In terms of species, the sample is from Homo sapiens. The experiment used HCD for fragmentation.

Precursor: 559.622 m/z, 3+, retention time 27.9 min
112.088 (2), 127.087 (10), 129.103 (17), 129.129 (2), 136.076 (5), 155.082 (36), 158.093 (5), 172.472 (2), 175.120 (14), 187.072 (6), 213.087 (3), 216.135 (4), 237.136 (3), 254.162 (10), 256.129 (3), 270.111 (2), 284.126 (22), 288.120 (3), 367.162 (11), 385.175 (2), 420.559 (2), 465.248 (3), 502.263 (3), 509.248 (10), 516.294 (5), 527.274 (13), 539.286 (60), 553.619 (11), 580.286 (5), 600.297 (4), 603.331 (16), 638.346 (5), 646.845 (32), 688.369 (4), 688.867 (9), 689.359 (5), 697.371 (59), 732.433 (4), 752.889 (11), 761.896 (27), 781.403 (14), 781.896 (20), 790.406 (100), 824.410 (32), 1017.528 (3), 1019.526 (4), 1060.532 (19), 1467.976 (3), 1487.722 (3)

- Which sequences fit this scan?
  1. PGETSKPRPFAGGGYR 99%

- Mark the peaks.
  R-NH3 immonium (112.088); a2 (127.087); Y immonium (136.076); b2 (155.082); y1-NH3 (158.093); y1 (175.120); int(GE) (187.072); int(SK) (216.135); int(PR) (254.162); a3 (256.129); int(GET-H2O) (270.111); b3 (284.126); int(GET) (288.120); b4-H2O (367.162); b4 (385.175); y13^3 (465.248); y5 (509.248); y15^3 (527.274); y10^2 (539.286); p-H2O^3 (553.619); y6 (580.286); b6 (600.297); y11^2 (603.331); y12^2 (646.845); y13-H2O^2 (688.369); y13-NH3^2 (688.867); y13^2 (697.371); y14-H2O^2 (752.889); y14^2 (761.896); y15-H2O^2 (781.403); y15-NH3^2 (781.896); y15^2 (790.406); y8 (824.410); y10-NH3 (1060.532)